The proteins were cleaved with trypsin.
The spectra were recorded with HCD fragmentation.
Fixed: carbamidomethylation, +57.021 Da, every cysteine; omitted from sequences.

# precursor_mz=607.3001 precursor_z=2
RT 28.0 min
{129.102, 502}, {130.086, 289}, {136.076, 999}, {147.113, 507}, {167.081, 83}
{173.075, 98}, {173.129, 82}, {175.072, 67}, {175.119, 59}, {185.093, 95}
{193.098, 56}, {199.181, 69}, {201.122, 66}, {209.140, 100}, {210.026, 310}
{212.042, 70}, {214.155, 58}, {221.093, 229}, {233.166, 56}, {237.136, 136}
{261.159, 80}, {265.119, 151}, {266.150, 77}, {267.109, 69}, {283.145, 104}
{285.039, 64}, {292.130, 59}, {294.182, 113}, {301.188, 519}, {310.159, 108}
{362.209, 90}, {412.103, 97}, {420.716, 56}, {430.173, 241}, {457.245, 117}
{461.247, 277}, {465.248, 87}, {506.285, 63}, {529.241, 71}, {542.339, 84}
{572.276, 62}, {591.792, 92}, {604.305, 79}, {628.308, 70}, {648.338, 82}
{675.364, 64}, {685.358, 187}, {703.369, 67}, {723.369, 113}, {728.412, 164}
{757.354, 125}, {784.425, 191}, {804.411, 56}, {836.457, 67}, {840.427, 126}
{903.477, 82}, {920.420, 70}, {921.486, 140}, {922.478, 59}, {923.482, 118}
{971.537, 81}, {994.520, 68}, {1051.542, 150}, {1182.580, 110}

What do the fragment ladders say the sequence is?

The precursor at m/z 607.3001, charge 2+, has a neutral mass of 1212.586 Da.

We read the y series from the C-terminus, starting from water plus a proton (19.018):
y1 147.113: +128.095 = K
y2 294.182: +147.069 = F
y3 457.245: +163.063 = Y
y4 572.276: +115.031 = D
y5 685.358: +113.082 = L/I
y6 784.425: +99.067 = V
y7 921.486: +137.061 = H
Beyond the last y ion, up to the whole peptide (MH+): 292.11 = a gap that may be E + Y (this step gives no order)

b ions, from the N-terminus, starting at a proton (1.007):
b 430.173: +429.166 = residues left unassigned
b 529.241: +99.068 = V
b 757.354: +228.113 = a gap that may be D + L/I, or E + V, or M + P (this step gives no order)
b 920.420: +163.066 = Y
Gap between the last b ion and the whole peptide (MH+, less water): 275.16 = a gap that may be F + K (this step gives no order)

These steps get as far as <292.11>HVLDYFK, leaving the gaps open. L stands for leucine or isoleucine, which have the same mass.

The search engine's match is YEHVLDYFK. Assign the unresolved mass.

Gap 292.11 -> YE (292.106)
Peptide mass: 1212.582 Da (calculated).

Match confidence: 99%
Assignments: 129.102: y1-H2O, 130.086: y1-NH3, 136.076: imm Y, 147.113: y1, 209.140: int(HV-CO), 237.136: int(HV), 267.109: int(EH), 294.182: y2, 430.173: b3, 457.245: y3, 461.247: y7²⁺, 465.248: int(HVLD), 529.241: b4, 572.276: y4, 685.358: y5, 757.354: b6, 784.425: y6, 903.477: y7-H2O, 920.420: b7, 921.486: y7